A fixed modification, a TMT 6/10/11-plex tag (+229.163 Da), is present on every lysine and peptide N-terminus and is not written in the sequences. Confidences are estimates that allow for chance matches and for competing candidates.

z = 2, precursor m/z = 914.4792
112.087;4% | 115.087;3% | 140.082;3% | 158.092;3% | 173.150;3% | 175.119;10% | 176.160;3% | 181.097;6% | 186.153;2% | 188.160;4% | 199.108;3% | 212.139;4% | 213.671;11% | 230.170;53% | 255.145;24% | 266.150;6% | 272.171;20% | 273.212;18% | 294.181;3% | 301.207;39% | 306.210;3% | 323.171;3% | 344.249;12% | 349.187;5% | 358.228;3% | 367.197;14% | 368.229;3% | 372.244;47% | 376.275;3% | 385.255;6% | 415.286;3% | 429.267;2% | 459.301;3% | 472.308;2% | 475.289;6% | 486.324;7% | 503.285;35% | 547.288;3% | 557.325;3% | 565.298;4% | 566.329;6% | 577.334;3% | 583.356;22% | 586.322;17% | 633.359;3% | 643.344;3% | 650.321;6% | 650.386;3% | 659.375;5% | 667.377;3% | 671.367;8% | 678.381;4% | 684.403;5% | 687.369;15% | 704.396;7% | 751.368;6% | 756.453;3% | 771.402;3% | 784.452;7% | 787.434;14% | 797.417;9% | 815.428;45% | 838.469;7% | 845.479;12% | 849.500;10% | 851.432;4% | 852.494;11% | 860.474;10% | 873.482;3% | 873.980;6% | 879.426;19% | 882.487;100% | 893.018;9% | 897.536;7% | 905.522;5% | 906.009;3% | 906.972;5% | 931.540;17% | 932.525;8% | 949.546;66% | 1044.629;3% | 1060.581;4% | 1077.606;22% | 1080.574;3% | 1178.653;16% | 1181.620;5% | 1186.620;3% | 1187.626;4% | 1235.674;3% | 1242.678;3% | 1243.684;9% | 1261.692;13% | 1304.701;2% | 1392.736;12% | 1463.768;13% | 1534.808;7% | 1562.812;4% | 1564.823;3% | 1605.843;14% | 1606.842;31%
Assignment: AAMM(ox)TQPPATPTLPR
P(correct): 0.98
Mods: oxidation on M4
Elemental formula: C76[13C]4H135N20[15N]O23S2
Precursor mass error: -8.0 ppm
Intensity explained: 70%
Bond coverage: 12 of 14
Protein match: Ryanodine receptor 1 (RYR1, A0A3Q2ID92)
Position in protein: 1396-1410
Species: Equus caballus
Peak assignments:
mz,ion
882.487,p-CH4SO^2+
949.546,y9
230.170,intact tag
372.244,b2
815.428,b6-CH4SO
301.207,b1
503.285,b3
255.145,y2-NH3
1077.606,y10
583.356,y5
272.171,y2
879.426,b6
273.212,a1
586.322,b4-CH4SO
931.540,y9-H2O
1178.653,y11
687.369,b5-CH4SO
367.197,internal PPAT
1261.692,y12-CH4SO
1463.768,y14-CH4SO
344.249,a2
1392.736,y13-CH4SO
852.494,y8
175.119,y1
932.525,y9-NH3
266.150,internal PPA
385.255,y3
650.321,b4
751.368,b5
181.097,internal TP-H2O
566.329,y5-NH3
684.403,y6
1181.620,b10-CH4SO
1060.581,y10-NH3
851.432,a6
565.298,internal PPATPT
112.087,imm. R-NH3
323.171,internal QPP
368.229,y3-NH3
199.108,internal TP
667.377,y6-NH3
1080.574,b9-CH4SO
158.092,y1-NH3
Probably co-isolated: GAAQNIIPASTGAAK (2+), giving b2 358.228, y1 376.275, b3 429.267, b4 557.325, b5 671.367, b6 784.452, b7 897.536, y9 1044.629

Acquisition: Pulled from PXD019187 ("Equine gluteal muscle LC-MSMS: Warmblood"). Derived from Equus caballus. Recorded for this sample: strain: Warmblood; material: gluteus medius muscle; mixed groups: myofibrillar myopathy and control horses in one TMT10 set; extract: RIPA buffer protein extract, tryptic peptides. Enzyme used for proteolysis: trypsin. Note that the instrument was Q Exactive HF.